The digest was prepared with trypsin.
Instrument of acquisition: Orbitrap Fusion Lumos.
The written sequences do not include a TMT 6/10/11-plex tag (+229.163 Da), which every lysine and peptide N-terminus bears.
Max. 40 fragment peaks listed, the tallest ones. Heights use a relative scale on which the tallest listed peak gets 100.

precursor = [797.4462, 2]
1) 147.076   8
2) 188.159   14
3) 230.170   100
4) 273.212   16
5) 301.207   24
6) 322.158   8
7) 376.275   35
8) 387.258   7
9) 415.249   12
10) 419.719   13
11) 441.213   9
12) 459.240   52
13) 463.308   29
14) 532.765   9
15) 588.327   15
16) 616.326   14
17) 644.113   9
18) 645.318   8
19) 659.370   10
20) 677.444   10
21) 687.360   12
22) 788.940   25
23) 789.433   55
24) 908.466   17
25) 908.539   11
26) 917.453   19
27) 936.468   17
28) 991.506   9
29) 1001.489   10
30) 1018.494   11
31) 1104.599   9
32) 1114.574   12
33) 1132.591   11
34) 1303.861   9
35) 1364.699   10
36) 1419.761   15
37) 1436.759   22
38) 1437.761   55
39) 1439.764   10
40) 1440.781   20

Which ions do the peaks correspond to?
376.275: y1, 463.308: y2, 677.444: y4, 301.207: b1, 415.249: b2, 616.326: b4, 687.360: b5, 917.453: b7, 1018.494: b8, 273.212: a1, 387.258: a2, 588.327: a4, 659.370: a5, 788.940: prec-17^2, 230.170: intact tag

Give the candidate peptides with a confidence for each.
ANNSATETISK
Estimated probability: 99%